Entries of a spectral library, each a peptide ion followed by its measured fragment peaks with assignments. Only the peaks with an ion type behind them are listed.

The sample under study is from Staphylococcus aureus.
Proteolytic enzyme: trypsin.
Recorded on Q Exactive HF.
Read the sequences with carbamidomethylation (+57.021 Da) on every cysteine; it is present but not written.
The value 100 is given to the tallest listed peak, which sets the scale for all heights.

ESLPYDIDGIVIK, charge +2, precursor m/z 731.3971
102.055:8 = a1
129.102:36 = y1-H2O
130.086:30 = y1-NH3
136.076:64 = imm Y
147.113:53 = y1
189.087:25 = a2
199.072:81 = b2-H2O
217.082:43 = b2
242.186:6 = y2-H2O
260.197:41 = y2
270.181:15 = GIV internal
286.140:32 = IDG internal
312.155:19 = b3-H2O
359.265:31 = y3
376.150:100 = PYD internal
385.209:25 = DGIV internal
399.224:9 = IDGI internal
401.167:19 = DIDG internal
461.240:14 = SLPY internal
489.234:21 = LPYD internal
507.207:6 = YDID internal
529.371:44 = y5
566.815:15 = y10 2+
604.262:26 = PYDID internal
644.398:25 = y6
661.284:22 = PYDIDG internal
757.481:25 = y7
872.510:45 = y8
1035.573:37 = y9
1132.626:34 = y10
Confidence in the match: 99%

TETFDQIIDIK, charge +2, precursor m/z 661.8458
101.071:21 = imm Q
102.055:18 = imm E
120.081:60 = imm F
129.102:40 = y1-H2O
130.086:30 = y1-NH3
147.113:48 = y1
203.103:100 = a2
213.087:11 = b2-H2O
231.098:65 = b2
242.187:6 = y2-H2O
260.197:43 = y2
314.134:13 = b3-H2O
332.144:8 = b3
342.202:12 = IID internal
357.177:16 = DQI internal
357.214:6 = y3-H2O
364.151:8 = TFD internal
375.224:22 = y3
391.161:17 = FDQ internal
470.261:6 = DQII internal
488.309:22 = y4
492.208:17 = TFDQ internal
504.248:7 = FDQI internal
601.392:8 = y5
712.423:6 = y6-NH3
729.449:6 = y6
844.479:12 = y7
991.547:7 = y8
1092.587:7 = y9
Confidence in the match: 99%